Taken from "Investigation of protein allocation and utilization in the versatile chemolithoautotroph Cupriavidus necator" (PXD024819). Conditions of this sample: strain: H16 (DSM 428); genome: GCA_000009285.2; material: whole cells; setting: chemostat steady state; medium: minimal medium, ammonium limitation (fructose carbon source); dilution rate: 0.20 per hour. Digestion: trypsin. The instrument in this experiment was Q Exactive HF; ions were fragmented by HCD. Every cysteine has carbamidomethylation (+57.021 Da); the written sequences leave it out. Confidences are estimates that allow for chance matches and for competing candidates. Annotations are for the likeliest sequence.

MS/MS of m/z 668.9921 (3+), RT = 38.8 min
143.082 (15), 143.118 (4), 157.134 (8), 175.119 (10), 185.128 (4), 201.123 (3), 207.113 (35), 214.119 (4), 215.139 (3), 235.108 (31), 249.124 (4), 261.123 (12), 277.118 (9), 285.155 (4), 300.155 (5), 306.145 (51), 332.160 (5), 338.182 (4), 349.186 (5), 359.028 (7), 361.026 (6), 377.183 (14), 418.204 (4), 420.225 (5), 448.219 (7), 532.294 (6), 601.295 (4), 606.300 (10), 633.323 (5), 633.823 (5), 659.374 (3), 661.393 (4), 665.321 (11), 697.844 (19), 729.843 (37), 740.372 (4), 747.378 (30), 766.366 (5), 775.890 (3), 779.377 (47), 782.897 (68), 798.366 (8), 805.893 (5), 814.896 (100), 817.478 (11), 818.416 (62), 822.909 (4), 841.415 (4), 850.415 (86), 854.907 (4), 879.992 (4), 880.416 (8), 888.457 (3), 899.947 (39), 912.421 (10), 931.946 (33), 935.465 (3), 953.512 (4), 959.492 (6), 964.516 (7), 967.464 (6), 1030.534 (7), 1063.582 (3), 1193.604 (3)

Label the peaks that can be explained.
y1 175.119
y2 338.182
y9++ 601.295
y10++ 665.321
y11++ 729.843
y12++ 779.377
y13++ 814.896
y14++ 850.415
y15++ 931.946
y16++ 967.464
b2 143.082
b3 306.145
b4 377.183
b5 448.219
y5-CH4SO 606.300
y10-CH4SO++ 633.323
y11-CH4SO++ 697.844
y12-CH4SO++ 747.378
y13-CH4SO++ 782.897
y13-H2O++ 805.893
y14-CH4SO++ 818.416
y14-H2O++ 841.415
y15-CH4SO++ 899.947
y16-CH4SO++ 935.465
a4 349.186
a5 420.225
AY-CO internal 207.113
AY internal 235.108
AVE internal 300.155
y10-CH4SO++ iso1 633.823

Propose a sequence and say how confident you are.
AAYAAVEQIRFDGM(+15.99)QYR (0.99)

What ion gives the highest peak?
The ion observed at m/z 814.896 is y13++. It represents the last 13 residues (AVEQIRFDGMQYR), charge 2+.

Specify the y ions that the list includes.
y1, y2, y9, y10, y11, y12, y13, y14, y15 and y16.

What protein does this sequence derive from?
Phosphoribosylamine--glycine ligase (purD, Q0KD60), residues 396 to 412.